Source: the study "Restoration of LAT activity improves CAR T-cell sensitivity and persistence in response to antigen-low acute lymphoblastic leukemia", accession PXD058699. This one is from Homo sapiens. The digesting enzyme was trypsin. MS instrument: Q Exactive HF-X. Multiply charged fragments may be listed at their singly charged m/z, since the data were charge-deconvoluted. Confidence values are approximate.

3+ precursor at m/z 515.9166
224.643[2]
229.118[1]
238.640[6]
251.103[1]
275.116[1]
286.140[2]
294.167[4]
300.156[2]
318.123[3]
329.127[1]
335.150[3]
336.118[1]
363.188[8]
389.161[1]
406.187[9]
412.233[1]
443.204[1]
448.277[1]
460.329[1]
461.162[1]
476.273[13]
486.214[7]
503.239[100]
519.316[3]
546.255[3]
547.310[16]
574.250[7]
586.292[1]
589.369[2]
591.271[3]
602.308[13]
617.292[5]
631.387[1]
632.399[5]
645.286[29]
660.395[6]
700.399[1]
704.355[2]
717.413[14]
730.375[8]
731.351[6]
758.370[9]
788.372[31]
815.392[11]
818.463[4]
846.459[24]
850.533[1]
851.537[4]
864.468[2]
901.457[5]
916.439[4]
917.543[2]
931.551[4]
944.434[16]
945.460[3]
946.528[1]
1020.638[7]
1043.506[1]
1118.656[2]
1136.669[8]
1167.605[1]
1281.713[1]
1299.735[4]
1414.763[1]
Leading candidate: RHS[+79.9663]IAIGEVPAC[+57.0215]R
P(correct): 0.99
Elemental formula: C61H105N22O21PS; Monoisotopic mass: 1544.7283 Da; Precursor mass error: -0.2 ppm; Matched intensity: 83%; Bonds covered: 10 of 12; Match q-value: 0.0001; Taxon: Homo sapiens
Peaks accounted for:
- int(EV), 229.118
- b4-H3PO4++, 238.640
- int(GEV), 286.140
- b2, 294.167
- int(IGE), 300.156
- y2-NH3, 318.123
- int(PAC[+57.0215]), 329.127
- y2, 335.150
- b3-H3PO4, 363.188
- y3-NH3, 389.161
- y3, 406.187
- b3, 461.162
- b4-H3PO4, 476.273
- y4-NH3, 486.214
- y4, 503.239
- a4, 546.255
- b5-H3PO4, 547.310
- b4, 574.250
- y5, 602.308
- a5, 617.292
- b5, 645.286
- b6-H3PO4, 660.395
- b7-H3PO4, 717.413
- a6, 730.375
- y6, 731.351
- b6, 758.370
- y7, 788.372
- b7, 815.392
- b8-H3PO4, 846.459
- y8, 901.457
- a8, 916.439
- b8, 944.434
- b9, 1043.506